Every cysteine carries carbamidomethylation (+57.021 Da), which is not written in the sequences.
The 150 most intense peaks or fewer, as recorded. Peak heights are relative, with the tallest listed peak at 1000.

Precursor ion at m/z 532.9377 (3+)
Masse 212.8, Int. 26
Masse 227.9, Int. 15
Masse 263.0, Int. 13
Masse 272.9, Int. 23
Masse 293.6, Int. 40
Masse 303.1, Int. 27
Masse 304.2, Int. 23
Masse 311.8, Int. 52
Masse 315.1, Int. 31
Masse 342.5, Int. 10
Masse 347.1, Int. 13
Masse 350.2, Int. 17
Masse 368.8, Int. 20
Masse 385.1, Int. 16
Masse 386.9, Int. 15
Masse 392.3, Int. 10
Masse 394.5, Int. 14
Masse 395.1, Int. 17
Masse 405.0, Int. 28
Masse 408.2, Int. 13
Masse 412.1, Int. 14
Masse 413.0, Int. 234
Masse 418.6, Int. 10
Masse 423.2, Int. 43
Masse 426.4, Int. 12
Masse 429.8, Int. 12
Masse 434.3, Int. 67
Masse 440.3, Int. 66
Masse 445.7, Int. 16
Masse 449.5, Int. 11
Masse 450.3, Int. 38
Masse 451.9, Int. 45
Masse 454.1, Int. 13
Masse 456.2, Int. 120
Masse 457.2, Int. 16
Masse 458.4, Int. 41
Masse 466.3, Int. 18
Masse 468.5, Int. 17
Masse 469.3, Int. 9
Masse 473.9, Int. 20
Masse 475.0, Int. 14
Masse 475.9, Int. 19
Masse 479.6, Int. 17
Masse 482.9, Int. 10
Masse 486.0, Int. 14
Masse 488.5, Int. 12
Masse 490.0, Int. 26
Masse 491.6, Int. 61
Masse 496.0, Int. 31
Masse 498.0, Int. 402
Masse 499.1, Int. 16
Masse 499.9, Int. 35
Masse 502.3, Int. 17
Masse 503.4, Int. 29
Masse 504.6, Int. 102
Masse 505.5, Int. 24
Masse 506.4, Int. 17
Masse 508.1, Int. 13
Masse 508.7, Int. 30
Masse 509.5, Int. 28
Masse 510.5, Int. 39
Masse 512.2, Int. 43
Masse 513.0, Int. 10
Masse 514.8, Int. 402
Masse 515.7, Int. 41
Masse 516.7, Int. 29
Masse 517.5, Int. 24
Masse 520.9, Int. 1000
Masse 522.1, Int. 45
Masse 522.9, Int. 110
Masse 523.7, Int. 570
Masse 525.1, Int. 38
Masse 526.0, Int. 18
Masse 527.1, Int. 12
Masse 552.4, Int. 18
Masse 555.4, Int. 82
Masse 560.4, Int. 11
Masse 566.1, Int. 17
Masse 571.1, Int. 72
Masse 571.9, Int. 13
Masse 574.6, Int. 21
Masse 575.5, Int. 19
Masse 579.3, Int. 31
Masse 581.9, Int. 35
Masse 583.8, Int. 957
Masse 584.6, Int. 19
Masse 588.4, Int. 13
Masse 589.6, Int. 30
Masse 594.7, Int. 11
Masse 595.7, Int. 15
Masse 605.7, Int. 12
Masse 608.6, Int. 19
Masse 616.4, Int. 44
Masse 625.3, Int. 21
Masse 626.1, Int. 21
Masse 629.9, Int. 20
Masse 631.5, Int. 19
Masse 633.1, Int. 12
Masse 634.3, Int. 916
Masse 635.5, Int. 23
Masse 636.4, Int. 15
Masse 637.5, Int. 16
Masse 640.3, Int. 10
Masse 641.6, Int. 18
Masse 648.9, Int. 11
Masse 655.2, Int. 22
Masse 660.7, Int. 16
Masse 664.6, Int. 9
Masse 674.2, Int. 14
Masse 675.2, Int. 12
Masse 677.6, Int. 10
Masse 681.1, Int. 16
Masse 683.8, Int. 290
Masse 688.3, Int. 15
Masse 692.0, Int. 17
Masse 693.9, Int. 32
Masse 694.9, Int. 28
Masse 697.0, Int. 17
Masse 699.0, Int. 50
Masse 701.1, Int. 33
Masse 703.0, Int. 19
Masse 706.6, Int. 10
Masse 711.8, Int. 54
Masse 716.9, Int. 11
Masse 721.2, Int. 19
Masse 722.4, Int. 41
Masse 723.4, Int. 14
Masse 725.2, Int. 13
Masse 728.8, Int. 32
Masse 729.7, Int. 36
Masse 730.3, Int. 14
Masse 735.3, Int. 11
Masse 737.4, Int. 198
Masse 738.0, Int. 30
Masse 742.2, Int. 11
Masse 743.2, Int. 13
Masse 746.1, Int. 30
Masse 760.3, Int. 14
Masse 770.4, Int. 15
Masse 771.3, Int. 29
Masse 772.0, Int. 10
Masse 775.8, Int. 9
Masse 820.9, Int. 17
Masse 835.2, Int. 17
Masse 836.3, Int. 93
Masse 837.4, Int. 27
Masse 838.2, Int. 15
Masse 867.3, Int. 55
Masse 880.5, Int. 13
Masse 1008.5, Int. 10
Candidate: ETVTGNKPAQIHQSS, secure, 99%
PTMs: none | Monoisotopic mass: 1595.7903 Da | Precursor error: +0.6 ppm | Matched intensity: 40% | Cleavages seen: 6 of 14 | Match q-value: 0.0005 | Precursor neutral mass: 1595.791 Da
What each peak is: b4-H2O at 413.0, y13+++ at 456.2, y9++ or b14+++ at 498.0, b10-H2O++ at 504.6, y10++ at 555.4, y5 at 571.1, y5 M+1 at 571.9, y11++ at 583.8, y12++ at 634.3, y13++ at 683.8, b14-H2O++ at 737.4, y8 at 867.3

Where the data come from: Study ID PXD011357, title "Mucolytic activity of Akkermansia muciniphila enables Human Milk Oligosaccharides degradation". Material from Akkermansia muciniphila ATCC BAA-835 was analysed. Proteins were cut into peptides with trypsin. Which instrument and fragmentation? LTQ Orbitrap and CID. Fragment tolerance: 0.5 m/z.